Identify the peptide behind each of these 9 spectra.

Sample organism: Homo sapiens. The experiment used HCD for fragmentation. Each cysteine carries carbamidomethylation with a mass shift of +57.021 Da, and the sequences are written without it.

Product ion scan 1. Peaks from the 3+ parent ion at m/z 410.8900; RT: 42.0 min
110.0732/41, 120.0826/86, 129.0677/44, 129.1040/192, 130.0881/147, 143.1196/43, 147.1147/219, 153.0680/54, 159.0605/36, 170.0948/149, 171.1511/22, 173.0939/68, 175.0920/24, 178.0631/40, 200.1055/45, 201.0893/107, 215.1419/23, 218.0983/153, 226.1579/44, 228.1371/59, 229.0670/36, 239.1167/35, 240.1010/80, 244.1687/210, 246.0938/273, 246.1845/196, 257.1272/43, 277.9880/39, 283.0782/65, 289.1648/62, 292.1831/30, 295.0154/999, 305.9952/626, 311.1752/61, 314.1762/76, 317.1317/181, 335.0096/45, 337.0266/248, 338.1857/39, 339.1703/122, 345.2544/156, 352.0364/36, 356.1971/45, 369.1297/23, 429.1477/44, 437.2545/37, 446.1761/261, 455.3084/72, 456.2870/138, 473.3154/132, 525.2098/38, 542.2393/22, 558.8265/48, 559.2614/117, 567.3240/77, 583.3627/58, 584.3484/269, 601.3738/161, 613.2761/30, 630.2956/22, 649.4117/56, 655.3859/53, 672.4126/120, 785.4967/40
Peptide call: NMAELAQQVVK
Confidence in the match: 0.99
Precursor mass error: +3.5 ppm | Intensity explained: 43% | Backbone bonds with an ion: 9 of 10
Identified fragments: {"y1-H2O": 129.10, "y1-NH3": 130.09, "y1": 147.11, "a2": 218.10, "b2-NH3": 229.07, "b2": 246.09, "y2": 246.18, "internal AEL": 314.18, "b3": 317.13, "y3": 345.25, "internal QQV": 356.20, "b4-NH3": 429.15, "b4": 446.18, "y4-NH3": 456.29, "y4": 473.32, "b5-NH3": 542.24, "b5": 559.26, "y5-NH3": 584.35, "y5": 601.37, "b6-NH3": 613.28, "b6": 630.30, "y6-NH3": 655.39, "y6": 672.41, "y7": 785.50}

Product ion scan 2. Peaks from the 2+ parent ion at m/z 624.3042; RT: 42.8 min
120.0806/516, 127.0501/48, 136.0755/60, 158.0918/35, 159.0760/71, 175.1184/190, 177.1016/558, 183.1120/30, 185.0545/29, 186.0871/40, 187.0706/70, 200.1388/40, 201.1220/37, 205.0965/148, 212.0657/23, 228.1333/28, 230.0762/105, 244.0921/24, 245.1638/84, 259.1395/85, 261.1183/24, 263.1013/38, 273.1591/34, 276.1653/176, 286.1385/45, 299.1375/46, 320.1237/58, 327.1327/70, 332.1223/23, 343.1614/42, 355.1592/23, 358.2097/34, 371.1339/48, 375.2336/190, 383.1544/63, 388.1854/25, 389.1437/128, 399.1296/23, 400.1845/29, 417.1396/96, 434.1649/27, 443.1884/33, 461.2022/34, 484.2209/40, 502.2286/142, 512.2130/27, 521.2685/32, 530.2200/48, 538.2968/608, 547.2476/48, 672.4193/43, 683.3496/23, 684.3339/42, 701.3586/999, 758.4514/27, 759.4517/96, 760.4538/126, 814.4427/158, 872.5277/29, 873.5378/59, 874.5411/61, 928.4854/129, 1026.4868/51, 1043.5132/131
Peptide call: GFDNLYYVTR
Confidence in the match: 0.99
Precursor mass error: -3.5 ppm | Intensity explained: 76% | Backbone bonds with an ion: 8 of 9
Identified fragments: {"imm. F": 120.08, "imm. Y": 136.08, "y1-NH3": 158.09, "y1": 175.12, "a2": 177.10, "internal VT-H2O": 183.11, "internal NL-CO": 200.14, "internal VT": 201.12, "b2": 205.10, "internal NL": 228.13, "internal DN": 230.08, "y2-NH3": 259.14, "internal FD": 263.10, "y2": 276.17, "internal YY-CO": 299.14, "b3": 320.12, "internal YY": 327.13, "internal DNL": 343.16, "y3-NH3": 358.21, "y3": 375.23, "b4-NH3": 417.14, "b4": 434.16, "y4-NH3": 521.27, "b5-NH3": 530.22, "y4": 538.30, "b5": 547.25, "y5-H2O": 683.35, "y5-NH3": 684.33, "y5": 701.36, "y6": 814.44, "y7": 928.49, "y8-NH3": 1026.49, "y8": 1043.51}

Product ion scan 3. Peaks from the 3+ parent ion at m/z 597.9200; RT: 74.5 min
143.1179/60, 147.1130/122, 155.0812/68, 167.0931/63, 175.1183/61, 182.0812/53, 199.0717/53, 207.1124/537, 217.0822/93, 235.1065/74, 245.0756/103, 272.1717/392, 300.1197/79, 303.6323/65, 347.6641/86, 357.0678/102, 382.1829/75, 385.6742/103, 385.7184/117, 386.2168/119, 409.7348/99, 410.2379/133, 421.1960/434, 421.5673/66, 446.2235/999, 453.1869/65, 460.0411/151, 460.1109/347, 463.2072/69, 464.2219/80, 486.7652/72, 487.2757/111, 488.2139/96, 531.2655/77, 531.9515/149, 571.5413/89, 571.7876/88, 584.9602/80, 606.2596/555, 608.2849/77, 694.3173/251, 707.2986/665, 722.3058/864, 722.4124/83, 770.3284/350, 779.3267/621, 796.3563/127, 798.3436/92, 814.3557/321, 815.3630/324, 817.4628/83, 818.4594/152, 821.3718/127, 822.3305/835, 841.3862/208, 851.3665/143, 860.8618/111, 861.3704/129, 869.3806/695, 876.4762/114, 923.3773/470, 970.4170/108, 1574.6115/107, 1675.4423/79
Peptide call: AYSRDEFTN[Deamidated]TCPSDK
Confidence in the match: 0.99
Precursor mass error: -2.0 ppm | Intensity explained: 62% | Backbone bonds with an ion: 9 of 14
Identified fragments: {"y1": 147.11, "internal TN[Deamidated]-H2O": 199.07, "a2": 207.11, "internal TN[Deamidated]": 217.08, "b2": 235.11, "internal DE": 245.08, "internal PSD": 300.12, "y5 2+": 303.63, "y4": 446.22, "y8-H2O 2+": 453.19, "y5": 606.26, "a6": 694.32, "y6": 707.30, "b6": 722.31, "y13-H2O 2+": 770.33, "y13 2+": 779.33, "y7": 822.33, "a7": 841.39, "b7-H2O": 851.37, "y14 2+": 860.86, "y14 2+ isotope": 861.37, "b7": 869.38, "y8": 923.38, "b8": 970.42}

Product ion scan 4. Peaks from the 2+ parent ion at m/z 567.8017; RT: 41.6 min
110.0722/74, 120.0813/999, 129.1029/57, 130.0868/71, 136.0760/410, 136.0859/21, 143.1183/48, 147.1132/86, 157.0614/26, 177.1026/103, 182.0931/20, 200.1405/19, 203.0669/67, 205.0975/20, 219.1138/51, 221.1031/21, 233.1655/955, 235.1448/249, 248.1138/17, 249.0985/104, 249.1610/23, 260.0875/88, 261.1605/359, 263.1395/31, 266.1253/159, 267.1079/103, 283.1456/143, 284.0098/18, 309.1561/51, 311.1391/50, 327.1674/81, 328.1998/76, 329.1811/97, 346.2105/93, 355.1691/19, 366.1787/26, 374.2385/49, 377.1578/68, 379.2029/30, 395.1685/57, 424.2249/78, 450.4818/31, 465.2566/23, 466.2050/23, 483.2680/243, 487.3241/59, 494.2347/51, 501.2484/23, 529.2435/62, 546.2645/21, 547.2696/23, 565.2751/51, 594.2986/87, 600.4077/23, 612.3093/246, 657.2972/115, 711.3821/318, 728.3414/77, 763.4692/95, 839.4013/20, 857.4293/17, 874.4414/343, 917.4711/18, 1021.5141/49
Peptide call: LFYVEHQAK
Confidence in the match: 0.99
Precursor mass error: +1.7 ppm | Intensity explained: 81% | Backbone bonds with an ion: 7 of 8
Identified fragments: {"imm. H": 110.07, "imm. F": 120.08, "y1-H2O": 129.10, "y1-NH3": 130.09, "imm. Y": 136.08, "y1": 147.11, "y2-H2O": 200.14, "a2": 233.17, "internal YV-CO": 235.14, "internal EH-H2O": 249.10, "b2": 261.16, "internal YV": 263.14, "internal HQ": 266.13, "internal EH": 267.11, "internal FY-CO": 283.15, "internal FY": 311.14, "y3-H2O": 328.20, "y3-NH3": 329.18, "y3": 346.21, "internal VEH": 366.18, "internal EHQ-H2O": 377.16, "internal EHQ": 395.17, "b3": 424.22, "y4-H2O": 465.26, "internal EHQA": 466.21, "y4": 483.27, "internal VEHQ": 494.23, "internal YVEH": 529.24, "y5-H2O": 594.30, "y5": 612.31, "y6": 711.38, "y7": 874.44, "y8": 1021.51}

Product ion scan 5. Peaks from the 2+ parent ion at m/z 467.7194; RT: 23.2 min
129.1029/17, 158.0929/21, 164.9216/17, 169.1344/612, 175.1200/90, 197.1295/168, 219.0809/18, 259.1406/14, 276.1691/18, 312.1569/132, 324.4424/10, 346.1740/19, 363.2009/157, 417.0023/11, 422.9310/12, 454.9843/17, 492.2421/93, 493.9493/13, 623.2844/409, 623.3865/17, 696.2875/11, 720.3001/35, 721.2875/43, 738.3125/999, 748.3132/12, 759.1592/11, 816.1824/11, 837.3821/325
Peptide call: PVDMESTR
Confidence in the match: 0.99
Precursor mass error: +1.8 ppm | Intensity explained: 95% | Backbone bonds with an ion: 7 of 7
Identified fragments: {"y1-NH3": 158.09, "a2": 169.13, "y1": 175.12, "b2": 197.13, "y2-NH3": 259.14, "y2": 276.17, "b3": 312.16, "y3-NH3": 346.17, "y3": 363.20, "y4": 492.24, "y5": 623.28, "y6-H2O": 720.30, "y6-NH3": 721.29, "y6": 738.31, "y7": 837.38}

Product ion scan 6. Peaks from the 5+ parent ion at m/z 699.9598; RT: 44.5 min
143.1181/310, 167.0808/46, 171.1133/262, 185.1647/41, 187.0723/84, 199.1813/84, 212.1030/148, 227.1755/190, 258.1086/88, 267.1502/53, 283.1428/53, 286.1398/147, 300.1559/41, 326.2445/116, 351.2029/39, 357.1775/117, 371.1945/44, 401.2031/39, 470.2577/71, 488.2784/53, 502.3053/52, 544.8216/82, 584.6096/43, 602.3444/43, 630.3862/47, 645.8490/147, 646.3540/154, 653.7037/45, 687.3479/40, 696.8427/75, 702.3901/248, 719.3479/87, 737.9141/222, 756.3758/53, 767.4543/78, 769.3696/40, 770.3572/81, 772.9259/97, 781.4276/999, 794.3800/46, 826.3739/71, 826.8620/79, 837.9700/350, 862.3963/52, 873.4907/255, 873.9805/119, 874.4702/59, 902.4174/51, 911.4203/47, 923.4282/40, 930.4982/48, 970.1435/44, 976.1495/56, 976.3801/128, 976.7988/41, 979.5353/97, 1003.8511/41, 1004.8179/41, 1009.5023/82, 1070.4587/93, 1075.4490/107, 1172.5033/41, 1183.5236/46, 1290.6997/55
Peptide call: VADALTNAVAHVDDM[Oxidation]PNALSALSDLHAHKLRVD
Confidence in the match: 0.99
Precursor mass error: +1.4 ppm | Intensity explained: 70% | Backbone bonds with an ion: 20 of 32
Identified fragments: {"a2": 143.12, "b2": 171.11, "internal AD": 187.07, "internal PN": 212.10, "internal ADA": 258.11, "internal PNA": 283.14, "b3": 286.14, "internal DAL": 300.16, "b4": 357.18, "internal ADAL": 371.19, "internal DALT": 401.20, "b5": 470.26, "y8 2+": 488.28, "y4": 502.31, "y9 2+": 544.82, "y10 2+": 602.34, "y5": 630.39, "y11 2+": 645.85, "y11 2+ isotope": 646.35, "b14 2+": 696.84, "y12 2+": 702.39, "y13 2+": 737.91, "b8": 756.38, "y6": 767.45, "b15 2+": 770.36, "y14-NH3 2+": 772.93, "y14 2+": 781.43, "y15 2+": 837.97, "y16 2+": 873.49, "b18-H2O 2+": 902.42, "b18 2+": 911.42, "y17 2+": 930.50, "y28 3+": 1009.50, "y11": 1290.70}

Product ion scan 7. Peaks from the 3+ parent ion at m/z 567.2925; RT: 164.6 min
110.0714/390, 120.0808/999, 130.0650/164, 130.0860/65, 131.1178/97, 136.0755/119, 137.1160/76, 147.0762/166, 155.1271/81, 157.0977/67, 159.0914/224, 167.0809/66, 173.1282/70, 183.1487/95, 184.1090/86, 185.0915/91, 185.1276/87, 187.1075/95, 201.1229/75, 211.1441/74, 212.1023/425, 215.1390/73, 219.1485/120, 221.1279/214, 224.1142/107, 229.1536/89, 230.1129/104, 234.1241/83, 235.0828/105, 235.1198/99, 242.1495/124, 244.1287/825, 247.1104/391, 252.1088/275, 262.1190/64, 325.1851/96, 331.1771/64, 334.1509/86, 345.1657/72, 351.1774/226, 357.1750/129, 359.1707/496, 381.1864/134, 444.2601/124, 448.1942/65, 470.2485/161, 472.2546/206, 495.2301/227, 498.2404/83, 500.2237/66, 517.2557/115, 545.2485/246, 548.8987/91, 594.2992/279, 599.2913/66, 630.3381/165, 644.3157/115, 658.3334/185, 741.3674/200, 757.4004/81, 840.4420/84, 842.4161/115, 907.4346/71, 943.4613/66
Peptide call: IPNFWVTTFVNHPQ
Confidence in the match: 0.99
Precursor mass error: +2.3 ppm | Intensity explained: 69% | Backbone bonds with an ion: 12 of 13
Identified fragments: {"imm. H": 110.07, "imm. F": 120.08, "y1": 147.08, "imm. W": 159.09, "internal VT-CO": 173.13, "a2": 183.15, "internal PN-CO": 184.11, "internal VT": 201.12, "b2": 211.14, "internal PN": 212.10, "internal NH-CO": 224.11, "internal NF-CO": 234.12, "internal HP": 235.12, "y2": 244.13, "internal NH": 252.11, "internal NF": 262.12, "b3": 325.19, "internal VNH": 351.18, "internal PNF": 359.17, "y3": 381.19, "a4": 444.26, "internal NFW": 448.19, "b4": 472.25, "y4": 495.23, "internal PNFW": 545.25, "y5": 594.30, "a5": 630.34, "internal PNFWV": 644.32, "b5": 658.33, "y6": 741.37, "b6": 757.40, "b7-H2O": 840.44, "y7": 842.42, "y8": 943.46}

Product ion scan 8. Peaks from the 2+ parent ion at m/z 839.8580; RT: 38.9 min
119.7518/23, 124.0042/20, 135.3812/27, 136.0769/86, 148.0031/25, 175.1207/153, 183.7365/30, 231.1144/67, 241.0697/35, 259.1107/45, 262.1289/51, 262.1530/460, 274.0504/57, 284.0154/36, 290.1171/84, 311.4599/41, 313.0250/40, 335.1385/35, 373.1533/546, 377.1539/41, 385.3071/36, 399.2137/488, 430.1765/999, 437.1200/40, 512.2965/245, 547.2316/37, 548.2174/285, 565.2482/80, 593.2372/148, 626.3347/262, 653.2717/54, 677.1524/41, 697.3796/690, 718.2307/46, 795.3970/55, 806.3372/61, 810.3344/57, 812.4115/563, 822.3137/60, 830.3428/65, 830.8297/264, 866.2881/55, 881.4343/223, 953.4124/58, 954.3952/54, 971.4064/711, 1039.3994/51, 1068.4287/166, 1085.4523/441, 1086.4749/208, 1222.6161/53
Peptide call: [Gln->pyro-Glu]-QFNGYNCDANLHSR
Confidence in the match: 0.90
Precursor mass error: +3.6 ppm | Intensity explained: 60% | Backbone bonds with an ion: 11 of 13
Identified fragments: {"imm. Y": 136.08, "y1": 175.12, "a2": 231.11, "b2": 259.11, "y2": 262.15, "internal NGY": 335.14, "b3": 373.15, "y3": 399.21, "b4": 430.18, "y4": 512.30, "a5": 565.25, "b5": 593.24, "y5": 626.33, "y6": 697.38, "y7": 812.41, "y9": 1086.47}

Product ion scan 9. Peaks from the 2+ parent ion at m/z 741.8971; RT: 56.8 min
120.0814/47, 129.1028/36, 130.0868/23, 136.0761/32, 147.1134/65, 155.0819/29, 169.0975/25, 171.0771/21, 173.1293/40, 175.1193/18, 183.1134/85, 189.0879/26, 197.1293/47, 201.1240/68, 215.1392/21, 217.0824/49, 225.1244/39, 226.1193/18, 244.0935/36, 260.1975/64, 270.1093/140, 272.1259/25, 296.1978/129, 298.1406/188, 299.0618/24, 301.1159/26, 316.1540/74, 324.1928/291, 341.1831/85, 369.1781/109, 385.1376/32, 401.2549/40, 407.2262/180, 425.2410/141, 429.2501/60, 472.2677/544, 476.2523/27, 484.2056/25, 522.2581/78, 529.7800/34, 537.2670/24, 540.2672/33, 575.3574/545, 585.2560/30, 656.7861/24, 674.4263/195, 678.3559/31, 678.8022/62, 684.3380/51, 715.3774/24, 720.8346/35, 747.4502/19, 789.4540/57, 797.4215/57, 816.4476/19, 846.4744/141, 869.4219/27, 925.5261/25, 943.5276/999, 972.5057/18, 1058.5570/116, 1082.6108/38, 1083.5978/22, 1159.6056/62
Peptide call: [Gln->pyro-Glu]-QIVTDPGDVPAFLK
Confidence in the match: 0.99
Precursor mass error: +2.1 ppm | Intensity explained: 85% | Backbone bonds with an ion: 10 of 13
Identified fragments: {"imm. F": 120.08, "y1-H2O": 129.10, "y1-NH3": 130.09, "y1": 147.11, "internal PG": 155.08, "internal PA": 169.10, "internal VT-CO": 173.13, "internal VT-H2O": 183.11, "internal TD-CO": 189.09, "a2": 197.13, "internal VT": 201.12, "internal TD": 217.08, "b2": 225.12, "y2": 260.20, "internal DPG": 270.11, "internal GDV": 272.13, "a3": 296.20, "internal VTD-H2O": 298.14, "internal VTD": 316.15, "b3": 324.19, "internal PGDV": 369.18, "internal DPGD": 385.14, "b4-H2O": 407.23, "b4": 425.24, "internal PAFL": 429.25, "y9 2+": 472.27, "b5-H2O": 522.26, "y10 2+": 529.78, "internal PGDVPA": 537.27, "b5": 540.27, "y5": 575.36, "y6": 674.43, "y7": 789.45, "y8": 846.47, "y9-H2O": 925.53, "y9": 943.53, "y10": 1058.56, "y11": 1159.61}